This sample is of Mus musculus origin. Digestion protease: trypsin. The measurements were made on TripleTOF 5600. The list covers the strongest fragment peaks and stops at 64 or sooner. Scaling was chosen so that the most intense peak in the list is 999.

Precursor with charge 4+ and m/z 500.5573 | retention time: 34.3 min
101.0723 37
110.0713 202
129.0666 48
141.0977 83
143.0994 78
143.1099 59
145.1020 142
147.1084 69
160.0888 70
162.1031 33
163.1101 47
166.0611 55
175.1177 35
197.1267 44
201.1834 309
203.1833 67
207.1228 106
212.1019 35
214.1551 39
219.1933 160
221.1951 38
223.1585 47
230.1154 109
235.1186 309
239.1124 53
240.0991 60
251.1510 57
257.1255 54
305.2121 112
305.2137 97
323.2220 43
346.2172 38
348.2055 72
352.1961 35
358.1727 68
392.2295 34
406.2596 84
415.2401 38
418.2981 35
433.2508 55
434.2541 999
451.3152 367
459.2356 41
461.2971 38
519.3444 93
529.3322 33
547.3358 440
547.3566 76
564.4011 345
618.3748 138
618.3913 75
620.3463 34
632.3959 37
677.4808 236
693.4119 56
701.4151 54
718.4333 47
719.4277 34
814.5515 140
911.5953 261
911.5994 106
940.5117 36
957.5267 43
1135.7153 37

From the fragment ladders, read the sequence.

Neutral mass 1998.200 Da (precursor m/z 500.5573, 4+).

y ladder from the C-terminus, baseline water + proton = 19.018:
y1 451.3152: +432.2974 = K(+304.21)
y2 564.4011: +113.0859 = L/I
y3 677.4808: +113.0797 = L/I
y4 814.5515: +137.0707 = H
y5 911.5994: +97.0479 = P
From the end of the y ladder to the whole peptide (MH+): 1087.61 = an open gap

b ladder from the N-terminus, baseline proton = 1.007:
b1 434.2541: +433.2468 = E with the terminal +304.21
b2 547.3358: +113.0817 = L/I
b3 618.3748: +71.0390 = A
b4 719.4277: +101.0529 = T

Joining the ladders at b 719.4277 and y 911.5994: 369.19 = an open gap

So far the sequence reads [iTRAQ8plex]-ELAT[gap 369.19]PHLLK[iTRAQ8plex], with masses in place of the unread parts. Read L as L or I.

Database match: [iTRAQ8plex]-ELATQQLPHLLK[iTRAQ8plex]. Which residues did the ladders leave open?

The gap of 369.19 is QQL, calculated 369.201.
The peptide's calculated mass is 1998.209 Da.

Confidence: 0.99
Annotated peaks:
110.0713  immonium H
207.1228  int. PH-CO
235.1186  int. PH
251.1510  int. HL
257.1255  int. QQ
305.2121  intact tag
346.2172  y_9^4+
358.1727  int. TQQ
406.2596  a_1
434.2541  b_1
451.3152  y_1
519.3444  a_2
529.3322  b_2-H2O
547.3358  b_2
564.4011  y_2
618.3748  b_3
632.3959  y_8-NH3^2+
677.4808  y_3
701.4151  b_4-H2O
718.4333  y_10-NH3^2+
719.4277  b_4
814.5515  y_4
911.5994  y_5
957.5267  b_6-H2O
1135.7153  y_7-NH3